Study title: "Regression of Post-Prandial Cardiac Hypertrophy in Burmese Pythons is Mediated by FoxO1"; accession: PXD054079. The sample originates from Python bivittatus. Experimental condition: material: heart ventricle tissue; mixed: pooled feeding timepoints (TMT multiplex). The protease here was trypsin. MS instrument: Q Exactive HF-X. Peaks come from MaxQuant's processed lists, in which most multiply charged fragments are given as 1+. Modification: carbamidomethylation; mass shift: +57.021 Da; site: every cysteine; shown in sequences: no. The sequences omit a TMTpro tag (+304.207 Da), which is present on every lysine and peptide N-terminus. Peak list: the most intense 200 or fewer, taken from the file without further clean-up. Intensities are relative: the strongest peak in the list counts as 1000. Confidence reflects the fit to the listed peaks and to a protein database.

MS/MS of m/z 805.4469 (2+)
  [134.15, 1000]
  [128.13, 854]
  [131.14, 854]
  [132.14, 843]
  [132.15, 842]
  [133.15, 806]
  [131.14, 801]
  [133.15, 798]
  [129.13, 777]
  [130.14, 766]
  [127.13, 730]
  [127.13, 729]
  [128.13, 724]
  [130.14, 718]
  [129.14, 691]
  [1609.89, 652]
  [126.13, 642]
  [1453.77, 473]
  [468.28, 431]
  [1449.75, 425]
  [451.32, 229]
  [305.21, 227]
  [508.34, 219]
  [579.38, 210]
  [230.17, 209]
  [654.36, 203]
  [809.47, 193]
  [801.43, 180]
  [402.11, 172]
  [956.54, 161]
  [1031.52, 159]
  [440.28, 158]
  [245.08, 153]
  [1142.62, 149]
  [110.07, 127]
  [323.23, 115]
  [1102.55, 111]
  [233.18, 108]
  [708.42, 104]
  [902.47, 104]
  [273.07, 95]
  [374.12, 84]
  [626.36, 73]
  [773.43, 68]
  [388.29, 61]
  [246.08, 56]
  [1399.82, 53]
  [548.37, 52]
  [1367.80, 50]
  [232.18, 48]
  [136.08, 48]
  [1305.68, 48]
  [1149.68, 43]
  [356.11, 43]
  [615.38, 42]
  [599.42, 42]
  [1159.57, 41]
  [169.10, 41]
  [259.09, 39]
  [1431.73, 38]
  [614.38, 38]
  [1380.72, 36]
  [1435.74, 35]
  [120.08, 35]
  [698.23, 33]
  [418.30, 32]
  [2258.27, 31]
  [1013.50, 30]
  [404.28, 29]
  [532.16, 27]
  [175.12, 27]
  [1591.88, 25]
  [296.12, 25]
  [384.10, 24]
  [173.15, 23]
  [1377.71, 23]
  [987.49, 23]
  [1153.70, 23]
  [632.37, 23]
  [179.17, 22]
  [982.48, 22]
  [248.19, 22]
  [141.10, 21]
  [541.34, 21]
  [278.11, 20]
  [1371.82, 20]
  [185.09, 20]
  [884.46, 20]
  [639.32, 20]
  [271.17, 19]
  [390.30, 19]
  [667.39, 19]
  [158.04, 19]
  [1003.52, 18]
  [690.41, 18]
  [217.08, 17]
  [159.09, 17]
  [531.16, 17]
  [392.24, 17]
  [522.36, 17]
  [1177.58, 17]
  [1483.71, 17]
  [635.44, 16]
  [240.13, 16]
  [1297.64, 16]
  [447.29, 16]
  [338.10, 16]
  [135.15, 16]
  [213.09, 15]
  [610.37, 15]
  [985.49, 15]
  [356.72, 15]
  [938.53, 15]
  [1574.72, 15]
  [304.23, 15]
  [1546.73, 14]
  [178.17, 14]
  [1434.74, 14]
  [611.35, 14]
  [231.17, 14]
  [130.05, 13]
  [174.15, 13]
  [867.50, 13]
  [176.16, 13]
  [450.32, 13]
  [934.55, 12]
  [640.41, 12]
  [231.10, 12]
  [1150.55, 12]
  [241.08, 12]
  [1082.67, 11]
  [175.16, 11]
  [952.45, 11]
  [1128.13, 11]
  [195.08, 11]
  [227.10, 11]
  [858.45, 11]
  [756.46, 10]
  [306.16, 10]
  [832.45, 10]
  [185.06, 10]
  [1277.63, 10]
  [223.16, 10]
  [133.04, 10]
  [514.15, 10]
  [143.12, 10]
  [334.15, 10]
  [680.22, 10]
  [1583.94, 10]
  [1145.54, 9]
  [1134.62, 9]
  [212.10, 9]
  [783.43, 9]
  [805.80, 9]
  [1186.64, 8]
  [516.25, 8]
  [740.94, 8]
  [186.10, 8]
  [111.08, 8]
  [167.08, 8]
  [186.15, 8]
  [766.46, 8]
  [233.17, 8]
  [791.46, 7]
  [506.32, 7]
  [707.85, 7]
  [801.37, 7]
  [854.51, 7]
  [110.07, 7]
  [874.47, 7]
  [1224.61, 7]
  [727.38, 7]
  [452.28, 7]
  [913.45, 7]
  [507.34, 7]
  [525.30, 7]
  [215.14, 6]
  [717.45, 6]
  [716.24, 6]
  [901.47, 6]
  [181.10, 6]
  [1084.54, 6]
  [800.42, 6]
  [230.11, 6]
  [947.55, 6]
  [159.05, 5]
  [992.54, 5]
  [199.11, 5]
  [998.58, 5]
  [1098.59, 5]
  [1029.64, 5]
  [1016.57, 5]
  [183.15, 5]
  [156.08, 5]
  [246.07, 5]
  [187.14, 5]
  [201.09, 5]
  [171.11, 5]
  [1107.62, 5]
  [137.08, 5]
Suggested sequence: YWFTEAGK (0.99)
Modified residues: only the fixed ones; Theoretical neutral mass: 1608.8797 Da; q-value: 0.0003; Source protein: Lipase maturation factor (LMF2, A0A9F2R9J5); Protein positions: 555-562; Observed mass: 1608.879 Da; Residues whose order the peaks leave open: none
Fragment assignments:
y1	451.32
y2	508.34
y3	579.38
y4	708.42
y5	809.47
y6	956.54
y7	1142.62
b1	468.28
b2	654.36
b3	801.43
b4	902.47
b5	1031.52
b6	1102.55
b7	1159.57
y4-H2O	690.41
y5-H2O	791.46
y6-H2O	938.53
b4-H2O	884.46
b5-H2O	1013.50
b6-H2O	1084.54
a1	440.28
a2	626.36
a3	773.43
a4	874.47
a5	1003.52
parent	1609.89
imm. F	120.08
imm. Y	136.08
imm. W	159.09
tag ion	305.21
reporter ion	126.13
reporter ion	127.13
reporter ion	127.13
reporter ion	128.13
reporter ion	128.13
reporter ion	129.13
reporter ion	129.14
reporter ion	130.14
reporter ion	130.14
reporter ion	131.14
reporter ion	131.14
reporter ion	132.14
reporter ion	132.15
reporter ion	133.15
reporter ion	133.15
reporter ion	134.15
reporter ion	135.15
imm. Y iso1	137.08